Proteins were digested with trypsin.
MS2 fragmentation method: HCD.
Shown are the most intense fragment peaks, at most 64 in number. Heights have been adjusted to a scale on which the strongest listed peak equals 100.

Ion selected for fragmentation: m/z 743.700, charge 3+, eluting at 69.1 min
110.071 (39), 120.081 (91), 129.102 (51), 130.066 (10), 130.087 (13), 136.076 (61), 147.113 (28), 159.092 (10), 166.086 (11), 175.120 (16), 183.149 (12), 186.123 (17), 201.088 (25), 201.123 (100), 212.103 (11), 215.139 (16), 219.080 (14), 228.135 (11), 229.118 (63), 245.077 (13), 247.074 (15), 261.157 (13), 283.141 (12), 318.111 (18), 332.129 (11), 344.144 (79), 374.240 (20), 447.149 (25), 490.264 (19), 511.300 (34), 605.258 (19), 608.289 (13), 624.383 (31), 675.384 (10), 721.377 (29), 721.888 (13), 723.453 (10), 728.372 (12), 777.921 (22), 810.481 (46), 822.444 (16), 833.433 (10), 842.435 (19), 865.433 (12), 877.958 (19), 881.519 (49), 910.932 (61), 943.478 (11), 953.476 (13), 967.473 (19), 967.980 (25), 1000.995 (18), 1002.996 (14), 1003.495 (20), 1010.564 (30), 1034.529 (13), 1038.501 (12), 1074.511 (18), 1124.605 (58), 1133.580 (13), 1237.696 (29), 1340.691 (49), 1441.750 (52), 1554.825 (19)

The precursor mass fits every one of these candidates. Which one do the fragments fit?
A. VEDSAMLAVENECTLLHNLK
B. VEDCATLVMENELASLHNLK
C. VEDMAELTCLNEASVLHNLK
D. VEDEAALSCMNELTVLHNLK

Selected: C, VEDMAELTCLNEASVLHNLK.

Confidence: very high, 99%
Ion assignments:
m/z 110.071: immonium H
m/z 129.102: y1-H2O
m/z 130.087: y1-NH3
m/z 147.113: y1
m/z 201.088: internal AE
m/z 201.123: a2
m/z 215.139: internal LT
m/z 219.080: internal DM-CO
m/z 228.135: internal LN
m/z 229.118: b2
m/z 245.077: internal ED
m/z 247.074: internal DM
m/z 318.111: internal DMA
m/z 332.129: internal MAE
m/z 344.144: b3
m/z 374.240: y3
m/z 511.300: y4
m/z 624.383: y5
m/z 721.377: y13^2
m/z 723.453: y6
m/z 777.921: y14^2
m/z 810.481: y7
m/z 833.433: y15-H2O^2
m/z 842.435: y15^2
m/z 877.958: y16^2
m/z 881.519: y8
m/z 943.478: y17^2
m/z 1000.995: y18^2
m/z 1010.564: y9
m/z 1124.605: y10
m/z 1237.696: y11
m/z 1340.691: y12
m/z 1441.750: y13
m/z 1554.825: y14